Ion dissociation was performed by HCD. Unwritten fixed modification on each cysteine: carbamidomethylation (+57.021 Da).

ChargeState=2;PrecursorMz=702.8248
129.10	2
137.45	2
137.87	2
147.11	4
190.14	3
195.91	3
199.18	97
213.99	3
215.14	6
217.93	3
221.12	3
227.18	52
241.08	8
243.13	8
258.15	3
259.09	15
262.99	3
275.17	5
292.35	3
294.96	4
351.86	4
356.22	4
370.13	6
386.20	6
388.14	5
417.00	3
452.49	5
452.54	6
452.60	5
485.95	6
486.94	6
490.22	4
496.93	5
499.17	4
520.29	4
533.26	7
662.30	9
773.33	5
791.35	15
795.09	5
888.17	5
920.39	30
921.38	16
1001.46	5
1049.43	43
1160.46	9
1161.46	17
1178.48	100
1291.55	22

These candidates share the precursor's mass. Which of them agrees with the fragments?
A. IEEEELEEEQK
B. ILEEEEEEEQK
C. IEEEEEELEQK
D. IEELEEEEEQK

B fits best. Series b and y, matched ions: 6 for A, 11 for B, 4 for C and 8 for D.

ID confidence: near certain
Peak assignments: 147.11 y1 +K | 275.17 y2 +Q | 533.26 y4 +EE | 662.30 y5 +E | 791.35 y6 +E | 920.39 y7 +E | 1049.43 y8 +E | 1178.48 y9 +E | 1291.55 y10 +L | 227.18 b2 +IL | 356.22 b3 +E | 129.10 y1-H2O | 258.15 y2-NH3 | 386.20 y3-H2O | 773.33 y6-H2O | 1160.46 y9-H2O | 1161.46 y9-NH3 | 199.18 a2 | 215.14 LE-CO internal | 241.08 EE-H2O internal | 243.13 LE internal | 259.09 EE internal | 370.13 EEE-H2O internal | 388.14 EEE internal